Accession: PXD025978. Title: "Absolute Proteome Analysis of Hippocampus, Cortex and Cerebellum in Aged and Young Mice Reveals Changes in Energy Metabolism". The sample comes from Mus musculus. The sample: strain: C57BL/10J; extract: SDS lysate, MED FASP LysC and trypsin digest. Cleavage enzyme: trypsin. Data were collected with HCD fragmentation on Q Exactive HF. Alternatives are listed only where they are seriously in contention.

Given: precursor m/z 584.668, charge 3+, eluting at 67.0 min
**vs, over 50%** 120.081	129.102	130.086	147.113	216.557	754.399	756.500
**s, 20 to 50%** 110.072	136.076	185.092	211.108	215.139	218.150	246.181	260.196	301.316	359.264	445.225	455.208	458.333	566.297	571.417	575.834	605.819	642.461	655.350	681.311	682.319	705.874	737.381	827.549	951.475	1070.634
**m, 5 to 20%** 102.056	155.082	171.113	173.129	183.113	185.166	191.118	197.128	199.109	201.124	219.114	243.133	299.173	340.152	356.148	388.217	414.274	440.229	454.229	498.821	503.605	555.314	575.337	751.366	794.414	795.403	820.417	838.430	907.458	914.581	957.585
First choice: KPEEVPGTSANALVLVK - 0.99
Intensity explained: 36%; Bond coverage: 10 of 16; Source protein: Serine/threonine-protein kinase LMTK2 (Lmtk2, Q3TYD6); Protein's organism: Mus musculus; Precursor neutral mass: 1750.982 Da; Residues the ladder does not order: K1-G7
Annotated peaks: 147.113 y(1) | 246.181 y(2) | 359.264 y(3) | 458.333 y(4) | 571.417 y(5) | 642.461 y(6) | 756.500 y(7) | 414.274 y(8)++ | 737.381 b(7) | 838.430 b(8) | 129.102 y(1)-H2O | 130.086 y(1)-NH3 | 820.417 b(8)-H2O | 907.458 b(9)-H2O | 454.229 b(9)-H2O++ | 299.173 internal NAL | 356.148 internal PEE | 102.056 immonium E